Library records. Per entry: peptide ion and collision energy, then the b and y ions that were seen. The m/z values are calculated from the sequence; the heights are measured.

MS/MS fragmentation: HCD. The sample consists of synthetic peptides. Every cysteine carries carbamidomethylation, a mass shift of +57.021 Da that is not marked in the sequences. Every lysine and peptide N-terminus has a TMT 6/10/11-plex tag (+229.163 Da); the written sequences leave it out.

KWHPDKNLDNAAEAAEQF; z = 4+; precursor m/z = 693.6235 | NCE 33
1) 736.411(100) "b13+++"
2) 760.090(71) "b14+++"
3) 693.397(61) "b12+++"
4) 669.717(39) "b11+++"
5) 455.787(25) "b3++"
6) 783.769(25) "b15+++"
7) 608.024(23) "b9+++"
8) 646.038(19) "b10+++"
9) 166.086(17) "y1"
10) 826.783(10) "b16+++"
11) 561.827(7) "b5++"
12) 294.145(6) "y2"
13) 911.533(4) "b9++"
14) 387.257(3) "b2++"
15) 569.682(3) "b8+++"
16) 910.566(3) "b3"
17) 1039.591(3) "b12++"
18) 1104.112(3) "b13++"
19) 587.428(2) "b1"
20) 773.507(2) "b2"
21) 797.477(2) "b7++"
22) 1004.073(2) "b11++"
23) 294.218(1) "b1++"
24) 531.987(1) "b7+++"
25) 869.469(1) "b17+++"
26) 968.554(1) "b10++"
27) 1139.631(1) "b14++"
28) 1175.150(1) "b15++"

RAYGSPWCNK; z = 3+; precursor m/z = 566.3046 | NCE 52
1) 376.276(100) "y1"
2) 490.319(78) "y2"
3) 193.639(72) "b1++"
4) 650.349(72) "y3"
5) 386.271(61) "b1"
6) 677.393(32) "b4"
7) 339.200(30) "b4++"
8) 382.716(25) "b5++"
9) 620.372(19) "b3"
10) 764.425(16) "b5"
11) 431.243(14) "b6++"
12) 457.308(14) "b2"
13) 310.690(10) "b3++"
14) 836.429(7) "y4"

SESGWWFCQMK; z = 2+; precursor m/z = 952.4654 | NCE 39
1) 376.276(100) "y1"
2) 776.378(95) "b5"
3) 590.298(76) "b4"
4) 795.405(65) "y4"
5) 446.245(64) "b2"
6) 942.474(58) "y5"
7) 962.457(58) "b6"
8) 507.316(54) "y2"
9) 317.202(37) "b1"
10) 533.277(36) "b3"
11) 1128.553(34) "y6"
12) 635.375(32) "y3"
13) 1109.525(23) "b7"
14) 1269.556(13) "b8"
15) 1397.615(10) "b9"
16) 1371.654(9) "y8"
17) 1314.632(7) "y7"
18) 1458.686(7) "y9"
19) 1528.655(5) "b10"
20) 1587.729(3) "y10"

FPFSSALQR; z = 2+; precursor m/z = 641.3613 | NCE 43
1) 377.239(100) "b1"
2) 175.119(91) "y1"
3) 905.484(75) "y8"
4) 795.424(24) "b5"
5) 866.461(21) "b6"
6) 661.363(17) "y6"
7) 303.178(13) "y2"
8) 621.360(12) "b3"
9) 808.431(12) "y7"
10) 708.392(11) "b4"
11) 574.331(9) "y5"
12) 416.262(8) "y3"
13) 487.299(8) "y4"
14) 474.291(6) "b2"
15) 979.545(5) "b7"
16) 453.246(3) "y8++"

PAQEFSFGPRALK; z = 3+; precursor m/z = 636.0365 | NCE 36
1) 376.276(100) "y1"
2) 626.374(40) "y9++"
3) 655.361(40) "b4"
4) 489.360(34) "y2"
5) 560.397(26) "y3"
6) 889.462(25) "b6"
7) 790.443(19) "y12++"
8) 802.430(18) "b5"
9) 754.925(17) "y11++"
10) 1093.552(16) "b8"
11) 526.319(14) "b3"
12) 1036.530(11) "b7"
13) 673.856(9) "b10++"
14) 690.896(7) "y10++"
15) 765.917(7) "b12++"
16) 435.790(6) "y6++"
17) 327.223(4) "b1"
18) 509.324(4) "y7++"
19) 1017.641(4) "y7"
20) 1104.673(4) "y8"
21) 552.840(3) "y8++"

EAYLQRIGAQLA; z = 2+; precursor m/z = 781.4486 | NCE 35
1) 359.213(100) "b1"
2) 680.383(88) "b10++"
3) 593.313(72) "b3"
4) 430.250(66) "b2"
5) 706.397(58) "b4"
6) 1203.684(54) "y11"
7) 834.456(32) "b5"
8) 1132.647(32) "y10"
9) 495.782(31) "b6++"
10) 736.925(31) "b11++"
11) 969.584(25) "y9"
12) 856.500(18) "y8"
13) 203.139(17) "y2"
14) 616.353(17) "b9++"
15) 728.441(15) "y7"
16) 602.346(14) "y11++"
17) 552.324(9) "b7++"
18) 580.835(7) "b8++"
19) 1231.700(4) "b9"
20) 1359.758(4) "b10"
21) 990.557(3) "b6"

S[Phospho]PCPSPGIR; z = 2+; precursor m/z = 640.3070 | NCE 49
1) 175.119(100) "y1"
2) 626.362(53) "y6"
3) 442.277(52) "y4"
4) 883.445(32) "y8"
5) 397.169(24) "b1"
6) 786.393(15) "y7"
7) 288.203(10) "y2"
8) 529.309(9) "y5"
9) 654.252(5) "b3"
10) 345.224(4) "y3"